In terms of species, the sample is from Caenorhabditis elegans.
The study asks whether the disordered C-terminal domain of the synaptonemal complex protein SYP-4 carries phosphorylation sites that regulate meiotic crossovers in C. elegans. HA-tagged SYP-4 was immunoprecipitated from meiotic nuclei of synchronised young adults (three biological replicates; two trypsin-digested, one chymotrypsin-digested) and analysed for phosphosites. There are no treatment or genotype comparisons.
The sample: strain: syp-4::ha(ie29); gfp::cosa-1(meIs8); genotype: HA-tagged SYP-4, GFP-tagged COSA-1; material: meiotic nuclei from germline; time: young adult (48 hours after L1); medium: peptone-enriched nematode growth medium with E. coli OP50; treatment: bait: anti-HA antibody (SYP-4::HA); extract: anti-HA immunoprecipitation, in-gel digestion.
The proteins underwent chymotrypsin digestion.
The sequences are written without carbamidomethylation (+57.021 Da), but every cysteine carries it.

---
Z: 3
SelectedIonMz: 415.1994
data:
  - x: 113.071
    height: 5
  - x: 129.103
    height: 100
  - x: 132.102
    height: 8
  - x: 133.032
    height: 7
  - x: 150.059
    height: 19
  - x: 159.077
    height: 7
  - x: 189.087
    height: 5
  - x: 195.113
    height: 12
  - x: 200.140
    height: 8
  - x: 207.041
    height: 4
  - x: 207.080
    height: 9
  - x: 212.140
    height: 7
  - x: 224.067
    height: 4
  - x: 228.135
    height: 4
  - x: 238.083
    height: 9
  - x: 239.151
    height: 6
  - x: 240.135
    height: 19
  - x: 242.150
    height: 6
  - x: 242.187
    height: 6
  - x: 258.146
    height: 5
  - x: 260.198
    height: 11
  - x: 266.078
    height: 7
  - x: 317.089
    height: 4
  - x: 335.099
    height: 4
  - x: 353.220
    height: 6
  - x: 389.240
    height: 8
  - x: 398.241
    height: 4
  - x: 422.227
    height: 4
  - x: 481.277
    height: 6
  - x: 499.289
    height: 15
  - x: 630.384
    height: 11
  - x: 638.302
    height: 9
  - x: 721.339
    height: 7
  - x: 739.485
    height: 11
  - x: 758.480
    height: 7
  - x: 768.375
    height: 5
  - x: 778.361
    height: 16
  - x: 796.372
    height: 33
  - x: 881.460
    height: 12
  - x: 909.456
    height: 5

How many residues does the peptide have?
Its length is 11 residues.

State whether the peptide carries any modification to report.
None to report.

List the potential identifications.
  QRHSETGLQGM: confident, 99%

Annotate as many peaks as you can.
150.059 [y1]; 207.080 [y2]; 422.227 [b3]; 638.302 [b5]; 721.339 [b6-H2O]; 768.375 [a7]; 778.361 [b7-H2O]; 796.372 [b7]; 881.460 [a8]; 909.456 [b8]

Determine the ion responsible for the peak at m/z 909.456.
m/z 909.456 = b8; the first 8 residues (QRHSETGL), charge 1+.

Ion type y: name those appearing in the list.
y1 and y2.

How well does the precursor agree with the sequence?
Since the calculated m/z is 415.1998, the error works out to -0.9 ppm.

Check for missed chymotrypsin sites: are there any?
The peptide has 1, after L8.